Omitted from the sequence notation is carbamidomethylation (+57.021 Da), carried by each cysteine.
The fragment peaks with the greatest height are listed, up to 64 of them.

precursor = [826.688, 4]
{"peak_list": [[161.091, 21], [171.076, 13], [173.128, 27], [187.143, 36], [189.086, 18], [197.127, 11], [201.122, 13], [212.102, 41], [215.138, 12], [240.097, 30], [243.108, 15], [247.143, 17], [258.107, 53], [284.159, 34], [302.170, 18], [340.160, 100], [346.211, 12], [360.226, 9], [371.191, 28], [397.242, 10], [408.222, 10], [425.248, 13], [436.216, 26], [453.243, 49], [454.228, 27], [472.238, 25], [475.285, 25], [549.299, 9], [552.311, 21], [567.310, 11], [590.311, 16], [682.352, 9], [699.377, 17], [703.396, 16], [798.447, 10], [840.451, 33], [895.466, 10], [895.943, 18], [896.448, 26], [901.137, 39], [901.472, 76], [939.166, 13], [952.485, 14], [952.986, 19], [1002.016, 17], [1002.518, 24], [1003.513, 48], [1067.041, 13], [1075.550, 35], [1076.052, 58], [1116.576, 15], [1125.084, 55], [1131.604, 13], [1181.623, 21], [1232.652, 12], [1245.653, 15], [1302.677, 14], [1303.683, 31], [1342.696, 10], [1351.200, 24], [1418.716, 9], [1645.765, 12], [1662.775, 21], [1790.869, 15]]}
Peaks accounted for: y4 475.285 | y5 +D 590.311 | y6 +L 703.396 | y7 +H 840.451 | y8 +Y 1003.513 | y9 +K 1131.604 | y10 +T 1232.652 | y11 +A 1303.683 | y12 +D 1418.716 | y14 +DE 1662.775 | y15 +K 1790.869 | y15^2 895.943 | y16^2 +I 952.485 | y17^2 +V 1002.016 | y18^2 +F 1075.550 | y19^2 +V 1125.084 | y20^2 +I 1181.623 | y21^2 +Q 1245.653 | y22^2 +N 1302.677 | y23^2 +P 1351.200 | y23^3 901.137 | b2 +TS 189.086 | y14-NH3 1645.765 | y18-NH3^2 1067.041 | y19-NH3^2 1116.576 | y23-NH3^2 1342.696 | b2-H2O 171.076 | b3-H2O 258.107 | b4-H2O 371.191 | b5-H2O 472.238 | a2 161.091 | int SI-CO 173.128 | int IT-CO 187.143 | int IT-H2O 197.127 | int SI 201.122 | int PN 212.102 | int IT 215.138 | int NQ 243.108 | int VF 247.143 | int SIT-H2O 284.159 | int SIT 302.170 | int PNQ 340.160 | int VFV 346.211 | int IVF 360.226 | int IPNQ 453.243 | int PNQIV 552.311 | int PNQIVF 699.377 | y15^2 13C 896.448 | y23^3 13C 901.472 | y16^2 13C 952.986 | y17^2 13C 1002.518 | y18^2 13C 1076.052
First choice: TSSITIPNQIVFVIKDEDATKYHLDNTLK
Assignment confidence: firm
Modified residues: none | Elemental formula: C148H239N37O48 | Matched intensity: 88% | Bond coverage: 20 of 28 | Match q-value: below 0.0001 | Source protein: Nucleotidyl transferase (Fjoh_0349, A5FN27) | Location: 42-70 | Taxon: Flavobacterium johnsoniae

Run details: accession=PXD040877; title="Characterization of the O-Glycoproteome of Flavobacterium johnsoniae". Species sampled: Flavobacterium johnsoniae UW101. The sample: strain: UW101; material: soluble fraction; extract: SDS-PAGE gel bands, trypsin digest. Enzyme: trypsin. Spectra were acquired on Orbitrap Fusion Lumos.